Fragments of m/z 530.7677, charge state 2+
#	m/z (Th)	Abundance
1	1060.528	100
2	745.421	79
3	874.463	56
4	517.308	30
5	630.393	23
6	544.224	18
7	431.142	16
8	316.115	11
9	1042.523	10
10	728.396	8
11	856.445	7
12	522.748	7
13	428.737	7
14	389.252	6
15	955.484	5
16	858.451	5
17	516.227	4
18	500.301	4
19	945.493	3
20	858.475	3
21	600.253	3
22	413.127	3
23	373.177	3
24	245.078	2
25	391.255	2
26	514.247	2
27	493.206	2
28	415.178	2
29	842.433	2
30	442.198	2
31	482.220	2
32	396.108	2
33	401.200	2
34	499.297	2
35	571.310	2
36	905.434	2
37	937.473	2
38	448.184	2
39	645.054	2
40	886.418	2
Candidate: DAEDLQK[+86.0368]R, probability 0.90
Calculated mass: 1059.5197 Da; Mass error: +1.1 ppm; Source protein: Apolipoprotein E (Apoe, P08226)
Peak identities: 389.252 y2+, 517.308 y3+, 630.393 y4+, 745.421 y5+, 874.463 y6+, 945.493 y7+, 316.115 b3+, 431.142 b4+, 544.224 b5+, 886.418 b7+, 499.297 y3-H2O+, 728.396 y5-NH3+, 856.445 y6-H2O+, 413.127 b4-H2O+, 516.227 a5+, 1060.528 precursor+, 245.078 internal ED, 571.310 internal DLQK[+86.0368]

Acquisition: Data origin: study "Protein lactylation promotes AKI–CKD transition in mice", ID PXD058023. Sampled organism(s): Mus musculus. Sample conditions: material: kidney. enzyme=trypsin. The instrument in this experiment was timsTOF Pro. These are deconvoluted peaks, so an ion of higher charge, the precursor included, can appear at its 1+ m/z.